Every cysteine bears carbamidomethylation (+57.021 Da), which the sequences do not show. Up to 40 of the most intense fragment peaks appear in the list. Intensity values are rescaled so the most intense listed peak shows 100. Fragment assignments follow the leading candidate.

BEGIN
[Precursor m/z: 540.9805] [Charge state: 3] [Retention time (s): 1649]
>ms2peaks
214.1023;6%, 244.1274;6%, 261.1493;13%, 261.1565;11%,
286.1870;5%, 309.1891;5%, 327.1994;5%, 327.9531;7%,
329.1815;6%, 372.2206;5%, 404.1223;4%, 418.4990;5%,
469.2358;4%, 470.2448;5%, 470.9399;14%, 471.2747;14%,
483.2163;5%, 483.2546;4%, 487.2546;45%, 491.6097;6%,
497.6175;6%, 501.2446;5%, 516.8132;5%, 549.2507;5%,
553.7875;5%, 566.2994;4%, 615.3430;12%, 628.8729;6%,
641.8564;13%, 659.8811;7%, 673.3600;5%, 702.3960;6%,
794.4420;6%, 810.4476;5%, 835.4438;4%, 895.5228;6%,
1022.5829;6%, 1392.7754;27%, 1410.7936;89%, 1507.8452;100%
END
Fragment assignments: 261.1565 is y2 +NK, 487.2546 is y4 +PE, 244.1274 is y4^2, 615.3430 is y5 +K, 628.8729 is y11^2, 1410.7936 is y13 +PG, 470.9399 is y13^3, 1507.8452 is y14 +P, 794.4420 is b8, 469.2358 is y4-H2O, 1392.7754 is y13-H2O, 329.1815 is int(TVQ), 483.2546 is int(PGTVQ), 471.2747 is y13^3 13C
Peptide candidates: {"LPPGTVQTLVKPENK": "very high, 99%"}
Elemental formula: C73H125N19O22
Theoretical neutral mass: 1619.9247 Da
Precursor mass error: -3.1 ppm
Cleavages seen: 7 of 14
Source protein: Fasciclin domain cell surface protein (CCNA_00419, A0A0H3C6U7)
Location: 79-93

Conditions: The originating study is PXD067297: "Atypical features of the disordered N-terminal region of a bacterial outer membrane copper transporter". In terms of species, the sample is from Caulobacter vibrioides NA1000. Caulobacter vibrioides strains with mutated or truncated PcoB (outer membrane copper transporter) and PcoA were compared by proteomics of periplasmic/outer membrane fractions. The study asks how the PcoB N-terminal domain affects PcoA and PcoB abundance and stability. Sample conditions: strain: NA1000; medium: PYE. Proteins were cut into peptides with trypsin. The measurements were made on timsTOF Pro.